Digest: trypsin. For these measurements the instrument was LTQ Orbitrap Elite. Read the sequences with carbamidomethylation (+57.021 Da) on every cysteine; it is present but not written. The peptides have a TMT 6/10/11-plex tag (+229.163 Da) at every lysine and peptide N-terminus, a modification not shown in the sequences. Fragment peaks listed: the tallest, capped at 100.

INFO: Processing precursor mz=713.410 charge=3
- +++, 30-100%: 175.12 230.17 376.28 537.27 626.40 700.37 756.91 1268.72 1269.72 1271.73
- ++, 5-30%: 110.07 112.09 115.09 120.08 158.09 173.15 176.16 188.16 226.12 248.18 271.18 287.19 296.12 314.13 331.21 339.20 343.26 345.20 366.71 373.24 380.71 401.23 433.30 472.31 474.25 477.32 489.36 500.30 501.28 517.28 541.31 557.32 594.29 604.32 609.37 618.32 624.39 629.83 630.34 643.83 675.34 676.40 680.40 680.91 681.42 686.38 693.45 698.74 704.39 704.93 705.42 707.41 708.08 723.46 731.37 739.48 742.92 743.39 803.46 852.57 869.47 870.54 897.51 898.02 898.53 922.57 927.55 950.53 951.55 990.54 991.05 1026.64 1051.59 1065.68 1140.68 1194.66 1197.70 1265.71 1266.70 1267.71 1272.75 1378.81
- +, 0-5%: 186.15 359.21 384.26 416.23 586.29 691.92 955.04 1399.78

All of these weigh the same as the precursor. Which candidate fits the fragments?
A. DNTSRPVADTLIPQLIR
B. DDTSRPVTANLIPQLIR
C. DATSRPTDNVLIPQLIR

Candidate C.

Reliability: very strong, 99%
Peaks accounted for:
| m/z | ion |
|---|---|
| 175.12 | y1+ |
| 626.40 | y5+ |
| 739.48 | y6+ |
| 852.57 | y7+ |
| 1065.68 | y9+ |
| 1378.81 | y12+ |
| 897.51 | y16++ |
| 345.20 | b1+ |
| 416.23 | b2+ |
| 517.28 | b3+ |
| 604.32 | b4+ |
| 380.71 | b5++ |
| 537.27 | b8++ |
| 594.29 | b9++ |
| 643.83 | b10++ |
| 700.37 | b11++ |
| 756.91 | b12++ |
| 869.47 | b14++ |
| 158.09 | y1-NH3+ |
| 271.18 | y2-NH3+ |
| 384.26 | y3-NH3+ |
| 609.37 | y5-NH3+ |
| 743.39 | b5-NH3+ |
| 707.41 | parent-H2O+++ |
| 296.12 | internal PTD-H2O |
| 314.13 | internal PTD |
| 339.20 | internal IPQ |
| 112.09 | imm. R-NH3 |
| 230.17 | cleaved tag |
| 898.02 | y16++ isotope |